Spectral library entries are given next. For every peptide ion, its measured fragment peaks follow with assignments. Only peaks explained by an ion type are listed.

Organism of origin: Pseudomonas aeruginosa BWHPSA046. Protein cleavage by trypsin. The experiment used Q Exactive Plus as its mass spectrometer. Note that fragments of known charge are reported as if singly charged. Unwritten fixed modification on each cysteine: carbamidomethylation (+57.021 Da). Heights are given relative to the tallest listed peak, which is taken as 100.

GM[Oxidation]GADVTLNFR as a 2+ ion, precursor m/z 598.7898
141.066	13	b2-64
175.119	10	y1
187.144	6	int TL-28
198.088	4	b3-64
200.139	11	int LN-28
205.064	19	b2
215.140	4	int TL
228.134	46	int LN
234.088	3	a3
262.085	16	b3
305.127	6	a4
322.188	4	y2
333.123	4	b4
384.152	4	b5-64
436.229	11	y3
483.222	4	b6-64
549.314	15	y4
650.361	70	y5
749.429	34	y6
864.456	56	y7
935.497	15	y8
992.514	100	y9
Confidence: 99%

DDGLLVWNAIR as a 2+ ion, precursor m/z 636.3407
88.040	3	a1
143.118	7	int GL-28
159.092	5	imm(W)
171.113	4	int GL
175.119	20	y1
185.165	16	int LV-28
203.065	4	a2
213.161	11	int LV
231.062	19	b2
284.197	4	int GLL
286.140	4	int DGL
288.083	85	b3
288.204	2	y2
359.242	5	y3
373.171	17	a4
383.155	3	b4-18
401.167	29	b4
473.283	10	y4
514.252	9	b5
642.338	2	y5-17
659.362	79	y5
758.430	99	y6
871.515	100	y7
Confidence: 99%